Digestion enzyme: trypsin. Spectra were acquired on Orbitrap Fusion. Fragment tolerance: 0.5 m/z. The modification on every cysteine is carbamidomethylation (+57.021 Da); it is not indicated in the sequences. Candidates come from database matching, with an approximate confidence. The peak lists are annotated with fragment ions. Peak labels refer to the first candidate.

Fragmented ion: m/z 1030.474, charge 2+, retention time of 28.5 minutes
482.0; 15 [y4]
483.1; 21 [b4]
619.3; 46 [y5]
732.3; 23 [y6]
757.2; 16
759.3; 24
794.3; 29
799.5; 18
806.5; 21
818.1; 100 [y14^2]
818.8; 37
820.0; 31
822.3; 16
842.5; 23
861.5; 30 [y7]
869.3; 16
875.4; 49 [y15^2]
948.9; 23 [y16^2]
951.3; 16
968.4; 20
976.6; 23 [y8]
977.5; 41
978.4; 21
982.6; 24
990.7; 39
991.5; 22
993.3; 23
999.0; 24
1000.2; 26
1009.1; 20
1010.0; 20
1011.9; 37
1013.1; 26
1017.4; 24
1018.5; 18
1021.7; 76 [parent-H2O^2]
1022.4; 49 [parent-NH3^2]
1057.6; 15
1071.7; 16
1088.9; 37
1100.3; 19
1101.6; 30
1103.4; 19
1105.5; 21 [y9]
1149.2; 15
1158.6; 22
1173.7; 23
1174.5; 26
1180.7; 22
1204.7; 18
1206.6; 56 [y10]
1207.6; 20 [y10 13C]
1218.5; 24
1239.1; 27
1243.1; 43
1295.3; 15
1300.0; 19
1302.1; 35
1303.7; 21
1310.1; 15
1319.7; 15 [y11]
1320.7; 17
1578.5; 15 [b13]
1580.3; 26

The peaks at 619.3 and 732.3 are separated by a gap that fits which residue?
The step is 113.0; leucine or isoleucine (L/I) has residue mass 113.1 and matches it.

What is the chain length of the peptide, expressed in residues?
17 residues in total.

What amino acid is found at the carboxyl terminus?
Arginine, written R.

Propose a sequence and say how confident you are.
YFDGEELTEDEIHHGIR, probability 99%

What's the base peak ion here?
m/z 818.1 is due to y14^2, that is, the last 14 residues (GEELTEDEIHHGIR), charge 2+.